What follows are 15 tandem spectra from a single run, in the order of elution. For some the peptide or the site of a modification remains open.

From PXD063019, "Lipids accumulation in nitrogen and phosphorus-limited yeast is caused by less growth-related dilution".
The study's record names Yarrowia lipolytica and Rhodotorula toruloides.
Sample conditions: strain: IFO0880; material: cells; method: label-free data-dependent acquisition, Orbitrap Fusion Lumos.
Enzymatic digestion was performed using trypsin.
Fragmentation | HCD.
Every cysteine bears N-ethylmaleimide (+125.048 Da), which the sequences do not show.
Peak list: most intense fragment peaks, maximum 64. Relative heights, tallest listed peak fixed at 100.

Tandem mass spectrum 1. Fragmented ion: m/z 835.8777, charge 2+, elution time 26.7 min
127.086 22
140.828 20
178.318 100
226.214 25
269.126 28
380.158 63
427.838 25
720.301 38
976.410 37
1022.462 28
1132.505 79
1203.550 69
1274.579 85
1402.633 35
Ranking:
1. GPNGAAAGVGAQHSQDYA	fairly confident
Modified residues: none | Formula: C69H103N23O26 | Calculated monoisotopic mass: 1669.7445 Da | Backbone bonds with an ion: 6 of 17 | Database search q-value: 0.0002 | Observed mass: 1669.741 Da
What each peak is:
127.086 22 a2
140.828 20 ?
178.318 100 ?
226.214 25 ?
269.126 28 b3
380.158 63 b5-NH3
427.838 25 ?
720.301 38 y6
976.410 37 y9
1022.462 28 ?
1132.505 79 y11
1203.550 69 y12
1274.579 85 y13
1402.633 35 y15

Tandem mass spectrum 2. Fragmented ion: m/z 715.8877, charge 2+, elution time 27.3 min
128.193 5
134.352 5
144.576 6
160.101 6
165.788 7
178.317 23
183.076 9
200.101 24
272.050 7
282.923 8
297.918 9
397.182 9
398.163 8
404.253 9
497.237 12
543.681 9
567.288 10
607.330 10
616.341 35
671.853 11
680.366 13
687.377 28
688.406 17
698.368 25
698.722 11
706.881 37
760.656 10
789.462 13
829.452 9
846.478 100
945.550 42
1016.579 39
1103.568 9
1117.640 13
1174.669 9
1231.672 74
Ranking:
1. AQGGTAVGTGLNTRK	confident
Modified residues: none | Formula: C58H103N21O21 | Calculated monoisotopic mass: 1429.7637 Da | Backbone bonds with an ion: 9 of 14 | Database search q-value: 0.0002 | Observed mass: 1429.761 Da
What each peak is:
128.193 5 ?
134.352 5 ?
144.576 6 ?
160.101 6 ?
165.788 7 ?
178.317 23 ?
183.076 9 b2-NH3
200.101 24 b2
272.050 7 ?
282.923 8 ?
297.918 9 ?
397.182 9 b5-H2O
398.163 8 b5-NH3
404.253 9 ?
497.237 12 ?
543.681 9 ?
567.288 10 b7-H2O
607.330 10 y13-H2O^2
616.341 35 y13^2
671.853 11 y14-NH3^2
680.366 13 y14^2
687.377 28 ?
688.406 17 y6
698.368 25 ?
698.722 11 ?
706.881 37 p-H2O^2
760.656 10 ?
789.462 13 y7
829.452 9 y8-NH3
846.478 100 y8
945.550 42 y9
1016.579 39 y10
1103.568 9 ?
1117.640 13 y11
1174.669 9 y12
1231.672 74 y13

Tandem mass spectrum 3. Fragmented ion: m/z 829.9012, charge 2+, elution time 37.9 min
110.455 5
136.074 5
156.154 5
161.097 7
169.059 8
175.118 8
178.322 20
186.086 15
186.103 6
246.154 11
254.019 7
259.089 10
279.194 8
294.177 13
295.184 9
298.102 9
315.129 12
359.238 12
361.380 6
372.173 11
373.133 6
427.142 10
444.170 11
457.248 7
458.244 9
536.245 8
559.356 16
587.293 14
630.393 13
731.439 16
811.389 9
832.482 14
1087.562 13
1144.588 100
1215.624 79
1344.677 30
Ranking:
1. ANEEAGDGT(-18.01)TTATVLAR	tentative
2. ANEEAGD(-18.01)GTTTATVLAR	tentative
Positional isomers that this scan does not fully resolve.
Observed mass: 1657.788 Da
What each peak is for the leading candidate:
110.455 5 ?
136.074 5 ?
156.154 5 ?
161.097 7 ?
169.059 8 b2-NH3
175.118 8 y1
178.322 20 ?
186.086 15 b2
186.103 6 ?
246.154 11 y2
254.019 7 ?
259.089 10 internal-EE
279.194 8 ?
294.177 13 ?
295.184 9 ?
298.102 9 b3-NH3
315.129 12 b3
359.238 12 y3
361.380 6 ?
372.173 11 ?
373.133 6 internal-NEE
427.142 10 b4-NH3
444.170 11 b4
457.248 7 ?
458.244 9 ?
536.245 8 ?
559.356 16 y5
587.293 14 ?
630.393 13 y6
731.439 16 y7
811.389 9 ?
832.482 14 y8
1087.562 13 y11
1144.588 100 y12
1215.624 79 y13
1344.677 30 y14

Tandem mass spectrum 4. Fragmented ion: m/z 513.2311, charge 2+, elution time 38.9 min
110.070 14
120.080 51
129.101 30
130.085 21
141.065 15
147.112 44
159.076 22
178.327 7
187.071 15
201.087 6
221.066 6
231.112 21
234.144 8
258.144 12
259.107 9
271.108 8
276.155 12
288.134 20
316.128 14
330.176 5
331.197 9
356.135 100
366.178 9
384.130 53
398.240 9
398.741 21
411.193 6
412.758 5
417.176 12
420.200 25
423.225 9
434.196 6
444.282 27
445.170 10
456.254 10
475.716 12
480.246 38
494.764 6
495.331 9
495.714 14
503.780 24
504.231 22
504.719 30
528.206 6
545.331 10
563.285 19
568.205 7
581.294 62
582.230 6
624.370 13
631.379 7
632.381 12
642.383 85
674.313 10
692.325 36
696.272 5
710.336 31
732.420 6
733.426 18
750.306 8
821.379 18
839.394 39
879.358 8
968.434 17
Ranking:
1. GEFE(-18.01)TGFEK	leaning
2. GEFET(-18.01)GFEK	doubtful
Positional isomers that this scan does not fully resolve.
Observed mass: 1024.448 Da
What each peak is for the leading candidate:
110.070 14 ?
120.080 51 imm F
129.101 30 y1-H2O
130.085 21 y1-NH3
141.065 15 ?
147.112 44 y1
159.076 22 a2
178.327 7 ?
187.071 15 b2
201.087 6 ?
221.066 6 ?
231.112 21 internal-FE(-18.01)-CO
234.144 8 ?
258.144 12 y2-H2O
259.107 9 internal-FE(-18.01)
271.108 8 ?
276.155 12 y2
288.134 20 ?
316.128 14 b3-H2O
330.176 5 ?
331.197 9 ?
356.135 100 ?
366.178 9 ?
384.130 53 ?
398.240 9 ?
398.741 21 ?
411.193 6 y7-H2O^2
412.758 5 ?
417.176 12 a4
420.200 25 y7^2
423.225 9 y3
434.196 6 ?
444.282 27 ?
445.170 10 b4
456.254 10 ?
475.716 12 y8-H2O^2
480.246 38 y4
494.764 6 ?
495.331 9 ?
495.714 14 ?
503.780 24 ?
504.231 22 p-H2O^2
504.719 30 p-NH3^2
528.206 6 b5-H2O
545.331 10 ?
563.285 19 y5-H2O
568.205 7 ?
581.294 62 y5
582.230 6 ?
624.370 13 ?
631.379 7 ?
632.381 12 ?
642.383 85 ?
674.313 10 y6-H2O
692.325 36 y6
696.272 5 ?
710.336 31 ?
732.420 6 ?
733.426 18 ?
750.306 8 b7
821.379 18 y7-H2O
839.394 39 y7
879.358 8 b8
968.434 17 y8

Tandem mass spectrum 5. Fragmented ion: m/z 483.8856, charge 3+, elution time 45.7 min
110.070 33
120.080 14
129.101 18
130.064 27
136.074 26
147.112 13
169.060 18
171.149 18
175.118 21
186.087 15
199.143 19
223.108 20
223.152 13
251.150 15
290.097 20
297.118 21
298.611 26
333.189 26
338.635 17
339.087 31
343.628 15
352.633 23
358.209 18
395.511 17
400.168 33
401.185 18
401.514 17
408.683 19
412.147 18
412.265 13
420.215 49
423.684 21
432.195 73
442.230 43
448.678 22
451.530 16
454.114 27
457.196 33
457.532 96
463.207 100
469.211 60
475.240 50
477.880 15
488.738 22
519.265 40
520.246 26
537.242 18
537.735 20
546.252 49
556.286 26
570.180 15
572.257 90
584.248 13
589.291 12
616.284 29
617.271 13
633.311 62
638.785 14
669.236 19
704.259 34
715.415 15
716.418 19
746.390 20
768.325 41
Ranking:
1. EGQDIHINWTGR with an aluminium ion in place of three protons (+23.958 Da) (unlocalised)	fairly confident
Observed mass: 1448.635 Da
What each peak is:
110.070 33 imm H
120.080 14 ?
129.101 18 ?
130.064 27 ?
136.074 26 ?
147.112 13 ?
169.060 18 ?
171.149 18 ?
175.118 21 y1
186.087 15 ?
199.143 19 ?
223.108 20 ?
223.152 13 ?
251.150 15 ?
290.097 20 ?
297.118 21 ?
298.611 26 ?
333.189 26 y3
338.635 17 ?
339.087 31 b3
343.628 15 b6-H2O^2
352.633 23 b6^2
358.209 18 ?
395.511 17 ?
400.168 33 b7-H2O^2
401.185 18 ?
401.514 17 ?
408.683 19 ?
412.147 18 ?
412.265 13 ?
420.215 49 ?
423.684 21 ?
432.195 73 ?
442.230 43 y7^2
448.678 22 ?
451.530 16 ?
454.114 27 b4
457.196 33 b8-H2O^2
457.532 96 ?
463.207 100 ?
469.211 60 ?
475.240 50 ?
477.880 15 p-H2O^3
488.738 22 ?
519.265 40 y4
520.246 26 ?
537.242 18 ?
537.735 20 ?
546.252 49 ?
556.286 26 y9^2
570.180 15 ?
572.257 90 ?
584.248 13 ?
589.291 12 ?
616.284 29 y5-NH3
617.271 13 ?
633.311 62 y5
638.785 14 ?
669.236 19 ?
704.259 34 b6
715.415 15 ?
716.418 19 ?
746.390 20 y6
768.325 41 ?

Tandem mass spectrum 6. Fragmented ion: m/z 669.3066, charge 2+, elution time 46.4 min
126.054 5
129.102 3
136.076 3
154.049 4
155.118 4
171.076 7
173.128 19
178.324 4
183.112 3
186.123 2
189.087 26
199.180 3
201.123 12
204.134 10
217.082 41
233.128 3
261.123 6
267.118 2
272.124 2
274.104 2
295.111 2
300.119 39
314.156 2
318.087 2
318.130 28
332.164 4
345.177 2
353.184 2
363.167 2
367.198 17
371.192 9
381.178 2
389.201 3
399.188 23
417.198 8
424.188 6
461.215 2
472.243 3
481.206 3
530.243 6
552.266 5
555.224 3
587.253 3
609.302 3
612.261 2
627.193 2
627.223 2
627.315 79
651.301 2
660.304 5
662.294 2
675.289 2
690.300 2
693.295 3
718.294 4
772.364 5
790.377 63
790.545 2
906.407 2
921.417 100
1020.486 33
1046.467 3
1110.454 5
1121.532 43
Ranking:
1. SETVMYPYYGK	confident
Modified residues: none | Formula: C62H88N12O19S | Calculated monoisotopic mass: 1336.6009 Da | Backbone bonds with an ion: 7 of 10 | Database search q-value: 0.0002 | Observed mass: 1336.599 Da
What each peak is:
126.054 5 ?
129.102 3 y1-H2O
136.076 3 imm Y
154.049 4 ?
155.118 4 ?
171.076 7 ?
173.128 19 internal-TV-CO
178.324 4 ?
183.112 3 internal-TV-H2O
186.123 2 y2-H2O
189.087 26 a2
199.180 3 ?
201.123 12 internal-TV
204.134 10 y2
217.082 41 b2
233.128 3 internal-YP-CO
261.123 6 internal-YP
267.118 2 internal-MY-CO
272.124 2 ?
274.104 2 ?
295.111 2 internal-MY
300.119 39 b3-H2O
314.156 2 internal-TVM-H2O
318.087 2 ?
318.130 28 b3
332.164 4 internal-TVM
345.177 2 ?
353.184 2 ?
363.167 2 ?
367.198 17 y3
371.192 9 ?
381.178 2 ?
389.201 3 a4
399.188 23 b4-H2O
417.198 8 b4
424.188 6 internal-YPY
461.215 2 y7^2
472.243 3 ?
481.206 3 internal-PYYG
530.243 6 ?
552.266 5 y9-H2O^2
555.224 3 internal-MYPY
587.253 3 internal-YPYY
609.302 3 ?
612.261 2 ?
627.193 2 ?
627.223 2 ?
627.315 79 y5
651.301 2 ?
660.304 5 p-H2O^2
662.294 2 ?
675.289 2 ?
690.300 2 ?
693.295 3 b6-H2O
718.294 4 ?
772.364 5 ?
790.377 63 y6
790.545 2 ?
906.407 2 ?
921.417 100 y7
1020.486 33 y8
1046.467 3 ?
1110.454 5 ?
1121.532 43 y9

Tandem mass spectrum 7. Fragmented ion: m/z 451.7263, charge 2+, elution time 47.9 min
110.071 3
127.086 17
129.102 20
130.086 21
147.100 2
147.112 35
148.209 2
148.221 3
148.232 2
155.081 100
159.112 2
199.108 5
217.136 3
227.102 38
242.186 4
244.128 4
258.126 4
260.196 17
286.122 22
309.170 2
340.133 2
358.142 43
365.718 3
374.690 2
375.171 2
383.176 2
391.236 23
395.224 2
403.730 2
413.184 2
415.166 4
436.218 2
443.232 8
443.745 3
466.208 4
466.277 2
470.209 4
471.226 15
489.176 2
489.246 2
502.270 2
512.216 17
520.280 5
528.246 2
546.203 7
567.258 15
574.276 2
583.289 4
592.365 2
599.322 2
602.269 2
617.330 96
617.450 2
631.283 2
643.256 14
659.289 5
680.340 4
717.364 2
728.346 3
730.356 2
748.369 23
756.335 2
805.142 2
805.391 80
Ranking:
1. PGMPEMLK	confident
Modified residues: none | Formula: C39H67N9O11S2 | Calculated monoisotopic mass: 901.4401 Da | Backbone bonds with an ion: 7 of 7 | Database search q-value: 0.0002 | Observed mass: 901.438 Da
What each peak is:
110.071 3 ?
127.086 17 a2
129.102 20 y1-H2O
130.086 21 y1-NH3
147.100 2 ?
147.112 35 y1
148.209 2 ?
148.221 3 ?
148.232 2 ?
155.081 100 b2
159.112 2 ?
199.108 5 internal-PE-CO
217.136 3 ?
227.102 38 internal-PE
242.186 4 y2-H2O
244.128 4 ?
258.126 4 a3
260.196 17 y2
286.122 22 b3
309.170 2 y5^2
340.133 2 internal-MPE-H2O
358.142 43 internal-MPE
365.718 3 ?
374.690 2 y6^2
375.171 2 ?
383.176 2 b4
391.236 23 y3
395.224 2 ?
403.730 2 ?
413.184 2 ?
415.166 4 internal-GMPE
436.218 2 ?
443.232 8 ?
443.745 3 ?
466.208 4 ?
466.277 2 ?
470.209 4 ?
471.226 15 internal-PEML
489.176 2 ?
489.246 2 ?
502.270 2 y4-H2O
512.216 17 b5
520.280 5 y4
528.246 2 ?
546.203 7 ?
567.258 15 ?
574.276 2 ?
583.289 4 ?
592.365 2 ?
599.322 2 y5-H2O
602.269 2 ?
617.330 96 y5
617.450 2 ?
631.283 2 ?
643.256 14 b6
659.289 5 ?
680.340 4 ?
717.364 2 ?
728.346 3 a7
730.356 2 y6-H2O
748.369 23 y6
756.335 2 b7
805.142 2 ?
805.391 80 y7

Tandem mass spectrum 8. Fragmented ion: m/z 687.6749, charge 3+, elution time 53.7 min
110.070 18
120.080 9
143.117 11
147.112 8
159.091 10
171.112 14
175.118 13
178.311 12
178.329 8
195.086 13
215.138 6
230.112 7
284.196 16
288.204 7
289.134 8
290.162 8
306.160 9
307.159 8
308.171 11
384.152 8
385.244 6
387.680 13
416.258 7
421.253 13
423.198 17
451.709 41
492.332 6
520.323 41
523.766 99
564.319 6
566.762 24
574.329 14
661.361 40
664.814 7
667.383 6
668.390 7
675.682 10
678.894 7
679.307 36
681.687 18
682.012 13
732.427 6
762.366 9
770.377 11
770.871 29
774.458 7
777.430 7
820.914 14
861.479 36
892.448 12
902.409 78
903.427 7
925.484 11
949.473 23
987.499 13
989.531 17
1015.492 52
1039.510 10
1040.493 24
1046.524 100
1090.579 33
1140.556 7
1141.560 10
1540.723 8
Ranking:
1. HHEQLEAGLPGDNVGFNVK	confident
Modified residues: none | Formula: C90H137N27O29 | Calculated monoisotopic mass: 2060.0076 Da | Backbone bonds with an ion: 9 of 18 | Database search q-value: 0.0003 | Observed mass: 2060.003 Da
What each peak is:
110.070 18 imm H
120.080 9 imm F
143.117 11 internal-GL-CO
147.112 8 y1
159.091 10 ?
171.112 14 internal-GL
175.118 13 ?
178.311 12 ?
178.329 8 ?
195.086 13 ?
215.138 6 ?
230.112 7 ?
284.196 16 ?
288.204 7 ?
289.134 8 ?
290.162 8 ?
306.160 9 ?
307.159 8 ?
308.171 11 ?
384.152 8 internal-PGDN
385.244 6 ?
387.680 13 b6^2
416.258 7 ?
421.253 13 ?
423.198 17 b7^2
451.709 41 b8^2
492.332 6 ?
520.323 41 ?
523.766 99 y10^2
564.319 6 y5
566.762 24 ?
574.329 14 ?
661.361 40 ?
664.814 7 ?
667.383 6 ?
668.390 7 ?
675.682 10 ?
678.894 7 ?
679.307 36 ?
681.687 18 ?
682.012 13 ?
732.427 6 ?
762.366 9 ?
770.377 11 ?
770.871 29 ?
774.458 7 ?
777.430 7 y7
820.914 14 y16-NH3^2
861.479 36 ?
892.448 12 y8
902.409 78 b8
903.427 7 ?
925.484 11 ?
949.473 23 y9
987.499 13 a9
989.531 17 ?
1015.492 52 b9
1039.510 10 ?
1040.493 24 ?
1046.524 100 y10
1090.579 33 ?
1140.556 7 ?
1141.560 10 ?
1540.723 8 ?

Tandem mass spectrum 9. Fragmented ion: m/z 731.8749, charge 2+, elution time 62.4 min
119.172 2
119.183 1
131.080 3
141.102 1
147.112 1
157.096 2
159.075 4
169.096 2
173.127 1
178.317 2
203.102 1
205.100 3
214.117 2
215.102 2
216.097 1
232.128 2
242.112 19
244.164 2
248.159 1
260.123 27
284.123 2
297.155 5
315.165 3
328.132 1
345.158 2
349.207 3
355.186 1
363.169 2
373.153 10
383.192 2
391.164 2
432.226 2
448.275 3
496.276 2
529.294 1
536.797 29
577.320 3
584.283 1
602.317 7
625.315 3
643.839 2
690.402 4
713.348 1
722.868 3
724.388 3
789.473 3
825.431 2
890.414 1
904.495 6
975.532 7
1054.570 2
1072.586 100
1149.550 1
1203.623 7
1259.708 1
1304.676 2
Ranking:
1. SATMPADVLEVTTK	confident
Modified residues: none | Formula: C62H107N15O23S | Calculated monoisotopic mass: 1461.7385 Da | Backbone bonds with an ion: 12 of 13 | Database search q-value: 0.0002 | Observed mass: 1461.735 Da
What each peak is:
119.172 2 ?
119.183 1 ?
131.080 3 a2
141.102 1 internal-PA-CO
147.112 1 y1
157.096 2 ?
159.075 4 b2
169.096 2 internal-PA
173.127 1 ?
178.317 2 ?
203.102 1 internal-TT
205.100 3 ?
214.117 2 ?
215.102 2 internal-DV
216.097 1 ?
232.128 2 a3
242.112 19 b3-H2O
244.164 2 ?
248.159 1 y2
260.123 27 b3
284.123 2 internal-PAD
297.155 5 ?
315.165 3 ?
328.132 1 ?
345.158 2 ?
349.207 3 y3
355.186 1 ?
363.169 2 a4
373.153 10 b4-H2O
383.192 2 internal-PADV
391.164 2 b4
432.226 2 ?
448.275 3 y4
496.276 2 internal-PADVL
529.294 1 ?
536.797 29 y10^2
577.320 3 y5
584.283 1 ?
602.317 7 y11^2
625.315 3 internal-PADVLE
643.839 2 y12-H2O^2
690.402 4 y6
713.348 1 ?
722.868 3 p-H2O^2
724.388 3 ?
789.473 3 y7
825.431 2 ?
890.414 1 ?
904.495 6 y8
975.532 7 y9
1054.570 2 y10-H2O
1072.586 100 y10
1149.550 1 ?
1203.623 7 y11
1259.708 1 ?
1304.676 2 y12

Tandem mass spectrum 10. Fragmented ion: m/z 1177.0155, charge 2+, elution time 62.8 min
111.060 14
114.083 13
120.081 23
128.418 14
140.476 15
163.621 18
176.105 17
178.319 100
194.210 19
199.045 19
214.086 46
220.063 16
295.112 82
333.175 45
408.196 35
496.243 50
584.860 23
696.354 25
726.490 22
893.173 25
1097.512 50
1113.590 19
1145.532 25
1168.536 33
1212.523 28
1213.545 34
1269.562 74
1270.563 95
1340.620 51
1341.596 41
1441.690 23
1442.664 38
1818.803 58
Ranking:
1. FM(+15.99)IQGGDFTAGN(+0.98)GTGGESIYGEK	fairly confident
Modified residues: oxidation on M2 and deamidation on N12 | Formula: C101H149N25O38S | Calculated monoisotopic mass: 2352.0216 Da | Backbone bonds with an ion: 9 of 22 | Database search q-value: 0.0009 | Observed mass: 2352.016 Da
What each peak is:
111.060 14 ?
114.083 13 ?
120.081 23 imm F
128.418 14 ?
140.476 15 ?
163.621 18 ?
176.105 17 ?
178.319 100 ?
194.210 19 ?
199.045 19 ?
214.086 46 ?
220.063 16 ?
295.112 82 b2
333.175 45 y3
408.196 35 b3
496.243 50 y4
584.860 23 ?
696.354 25 y6
726.490 22 ?
893.173 25 ?
1097.512 50 y11
1113.590 19 ?
1145.532 25 ?
1168.536 33 ?
1212.523 28 y12
1213.545 34 ?
1269.562 74 y13
1270.563 95 y13 iso1
1340.620 51 y14
1341.596 41 ?
1441.690 23 ?
1442.664 38 ?
1818.803 58 ?

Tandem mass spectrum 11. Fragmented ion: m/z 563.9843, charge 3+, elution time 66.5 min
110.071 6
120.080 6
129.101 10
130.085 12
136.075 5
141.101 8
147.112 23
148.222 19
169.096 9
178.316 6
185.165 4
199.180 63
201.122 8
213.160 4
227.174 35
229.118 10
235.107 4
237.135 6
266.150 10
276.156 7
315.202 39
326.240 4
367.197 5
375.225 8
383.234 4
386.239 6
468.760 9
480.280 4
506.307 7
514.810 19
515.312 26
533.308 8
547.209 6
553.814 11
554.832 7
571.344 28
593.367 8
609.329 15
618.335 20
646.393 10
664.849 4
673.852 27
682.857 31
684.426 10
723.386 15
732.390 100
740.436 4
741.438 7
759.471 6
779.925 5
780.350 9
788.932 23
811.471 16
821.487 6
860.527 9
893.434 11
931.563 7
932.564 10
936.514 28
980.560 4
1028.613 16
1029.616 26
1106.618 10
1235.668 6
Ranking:
1. LLVEEGLN(+0.98)HLPVVEK	confident
Modified residues: deamidation on N8 | Formula: C77H128N18O24 | Calculated monoisotopic mass: 1688.9349 Da | Backbone bonds with an ion: 12 of 14 | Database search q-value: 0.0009 | Observed mass: 1688.931 Da
What each peak is:
110.071 6 imm H
120.080 6 ?
129.101 10 y1-H2O
130.085 12 y1-NH3
136.075 5 ?
141.101 8 ?
147.112 23 y1
148.222 19 ?
169.096 9 ?
178.316 6 ?
185.165 4 internal-LV-CO
199.180 63 a2
201.122 8 internal-VE-CO
213.160 4 internal-LV
227.174 35 b2
229.118 10 internal-VE
235.107 4 ?
237.135 6 ?
266.150 10 ?
276.156 7 y2
315.202 39 ?
326.240 4 b3
367.197 5 ?
375.225 8 y3
383.234 4 ?
386.239 6 ?
468.760 9 y8^2
480.280 4 ?
506.307 7 ?
514.810 19 ?
515.312 26 ?
533.308 8 ?
547.209 6 ?
553.814 11 y10^2
554.832 7 ?
571.344 28 y5
593.367 8 ?
609.329 15 y11-H2O^2
618.335 20 y11^2
646.393 10 ?
664.849 4 ?
673.852 27 y12-H2O^2
682.857 31 y12^2
684.426 10 y6
723.386 15 y13-H2O^2
732.390 100 y13^2
740.436 4 ?
741.438 7 ?
759.471 6 ?
779.925 5 y14-H2O^2
780.350 9 ?
788.932 23 y14^2
811.471 16 ?
821.487 6 y7
860.527 9 ?
893.434 11 ?
931.563 7 ?
932.564 10 ?
936.514 28 y8
980.560 4 ?
1028.613 16 ?
1029.616 26 ?
1106.618 10 y10
1235.668 6 y11

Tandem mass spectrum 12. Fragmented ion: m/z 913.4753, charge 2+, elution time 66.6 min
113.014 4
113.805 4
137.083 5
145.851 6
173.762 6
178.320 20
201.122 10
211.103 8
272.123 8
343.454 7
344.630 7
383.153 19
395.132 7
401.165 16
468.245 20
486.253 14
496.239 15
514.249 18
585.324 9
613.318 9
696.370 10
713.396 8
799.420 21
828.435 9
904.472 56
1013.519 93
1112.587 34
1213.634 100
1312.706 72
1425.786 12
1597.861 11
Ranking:
1. EVGDIVTVGQCRPLSK	fairly confident
Modified residues: only the fixed ones | Formula: C78H132N22O26S | Calculated monoisotopic mass: 1824.9404 Da | Backbone bonds with an ion: 7 of 15 | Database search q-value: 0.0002 | Observed mass: 1824.936 Da
What each peak is:
113.014 4 ?
113.805 4 ?
137.083 5 ?
145.851 6 ?
173.762 6 ?
178.320 20 ?
201.122 10 a2
211.103 8 ?
272.123 8 internal-VGD
343.454 7 ?
344.630 7 ?
383.153 19 b4-H2O
395.132 7 ?
401.165 16 b4
468.245 20 ?
486.253 14 a5
496.239 15 b5-H2O
514.249 18 b5
585.324 9 a6
613.318 9 b6
696.370 10 ?
713.396 8 y12^2
799.420 21 y14^2
828.435 9 y6
904.472 56 p-H2O^2
1013.519 93 y8
1112.587 34 y9
1213.634 100 y10
1312.706 72 y11
1425.786 12 y12
1597.861 11 ?

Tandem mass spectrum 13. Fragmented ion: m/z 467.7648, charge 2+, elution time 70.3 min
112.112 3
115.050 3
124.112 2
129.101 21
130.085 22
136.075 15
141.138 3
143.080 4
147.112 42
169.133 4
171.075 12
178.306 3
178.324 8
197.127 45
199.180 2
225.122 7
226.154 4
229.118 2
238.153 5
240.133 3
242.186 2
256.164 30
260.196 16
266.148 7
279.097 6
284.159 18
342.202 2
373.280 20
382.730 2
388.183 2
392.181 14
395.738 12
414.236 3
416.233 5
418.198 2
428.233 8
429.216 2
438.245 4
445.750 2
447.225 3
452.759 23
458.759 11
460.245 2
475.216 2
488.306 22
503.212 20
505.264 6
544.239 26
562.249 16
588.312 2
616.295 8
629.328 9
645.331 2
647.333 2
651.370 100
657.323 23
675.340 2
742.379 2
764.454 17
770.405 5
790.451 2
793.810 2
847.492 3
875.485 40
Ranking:
1. ST(-18.01)LYDLLK	leaning
2. S(-18.01)TLYDLLK	doubtful
Positional isomers that this scan does not fully resolve.
Observed mass: 933.515 Da
What each peak is for the leading candidate:
112.112 3 ?
115.050 3 ?
124.112 2 ?
129.101 21 y1-H2O
130.085 22 y1-NH3
136.075 15 imm Y
141.138 3 ?
143.080 4 a2
147.112 42 y1
169.133 4 internal-T(-18.01)L-CO
171.075 12 b2
178.306 3 ?
178.324 8 ?
197.127 45 internal-T(-18.01)L
199.180 2 ?
225.122 7 ?
226.154 4 ?
229.118 2 internal-DL
238.153 5 ?
240.133 3 ?
242.186 2 y2-H2O
256.164 30 a3
260.196 16 y2
266.148 7 b3-H2O
279.097 6 internal-YD
284.159 18 b3
342.202 2 internal-DLL
373.280 20 y3
382.730 2 y6^2
388.183 2 ?
392.181 14 internal-LYD
395.738 12 ?
414.236 3 ?
416.233 5 ?
418.198 2 ?
428.233 8 ?
429.216 2 b4-H2O
438.245 4 ?
445.750 2 ?
447.225 3 b4
452.759 23 ?
458.759 11 p-H2O^2
460.245 2 ?
475.216 2 internal-T(-18.01)LYD
488.306 22 y4
503.212 20 ?
505.264 6 internal-LYDL
544.239 26 b5-H2O
562.249 16 b5
588.312 2 ?
616.295 8 ?
629.328 9 ?
645.331 2 ?
647.333 2 ?
651.370 100 y5
657.323 23 b6-H2O
675.340 2 b6
742.379 2 ?
764.454 17 y6
770.405 5 b7-H2O
790.451 2 ?
793.810 2 ?
847.492 3 y7
875.485 40 ?

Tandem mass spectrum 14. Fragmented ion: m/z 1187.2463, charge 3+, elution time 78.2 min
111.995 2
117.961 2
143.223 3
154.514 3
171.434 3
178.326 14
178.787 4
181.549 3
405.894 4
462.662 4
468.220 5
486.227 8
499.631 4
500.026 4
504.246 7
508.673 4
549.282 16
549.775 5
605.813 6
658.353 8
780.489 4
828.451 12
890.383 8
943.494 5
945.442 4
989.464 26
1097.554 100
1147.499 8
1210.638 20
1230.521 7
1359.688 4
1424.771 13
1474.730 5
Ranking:
1. ASQGAAPSGYVPNTNADGTYNVTLIPGDGIGPEISR	fairly confident
Modified residues: none | Formula: C153H239N43O55 | Calculated monoisotopic mass: 3558.7227 Da | Backbone bonds with an ion: 9 of 35 | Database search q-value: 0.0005 | Protein: Isocitrate dehydrogenase [NAD] subunit 2, mitochondrial (FGENESH: predicted gene_17.131, G1APK3) | Position in protein: 23-58 | Observed mass: 3558.717 Da
What each peak is:
111.995 2 ?
117.961 2 ?
143.223 3 ?
154.514 3 ?
171.434 3 ?
178.326 14 ?
178.787 4 ?
181.549 3 ?
405.894 4 ?
462.662 4 ?
468.220 5 b6-H2O
486.227 8 b6
499.631 4 ?
500.026 4 ?
504.246 7 internal-PSGYV
508.673 4 ?
549.282 16 y11^2
549.775 5 ?
605.813 6 ?
658.353 8 y6
780.489 4 ?
828.451 12 y8
890.383 8 b10
943.494 5 y9
945.442 4 ?
989.464 26 b11
1097.554 100 y11
1147.499 8 ?
1210.638 20 y12
1230.521 7 ?
1359.688 4 ?
1424.771 13 y14
1474.730 5 ?

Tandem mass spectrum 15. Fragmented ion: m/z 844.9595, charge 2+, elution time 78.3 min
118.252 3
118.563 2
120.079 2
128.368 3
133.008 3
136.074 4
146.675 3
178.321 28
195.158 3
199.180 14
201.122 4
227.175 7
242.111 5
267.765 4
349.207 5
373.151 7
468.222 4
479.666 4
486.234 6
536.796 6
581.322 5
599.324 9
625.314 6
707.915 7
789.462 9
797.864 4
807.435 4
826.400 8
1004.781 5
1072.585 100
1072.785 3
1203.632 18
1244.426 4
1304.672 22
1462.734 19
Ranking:
1. LLSATMPADVLEVTTK	fairly confident
Modified residues: none | Formula: C74H129N17O25S | Calculated monoisotopic mass: 1687.9066 Da | Backbone bonds with an ion: 6 of 15 | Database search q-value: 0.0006 | Observed mass: 1687.904 Da
What each peak is:
118.252 3 ?
118.563 2 ?
120.079 2 ?
128.368 3 ?
133.008 3 ?
136.074 4 ?
146.675 3 ?
178.321 28 ?
195.158 3 ?
199.180 14 a2
201.122 4 internal-LS
227.175 7 b2
242.111 5 ?
267.765 4 ?
349.207 5 y3
373.151 7 ?
468.222 4 ?
479.666 4 ?
486.234 6 ?
536.796 6 y10^2
581.322 5 ?
599.324 9 b6-H2O
625.314 6 internal-PADVLE
707.915 7 ?
789.462 9 y7
797.864 4 ?
807.435 4 ?
826.400 8 ?
1004.781 5 ?
1072.585 100 y10
1072.785 3 ?
1203.632 18 y11
1244.426 4 ?
1304.672 22 y12
1462.734 19 y14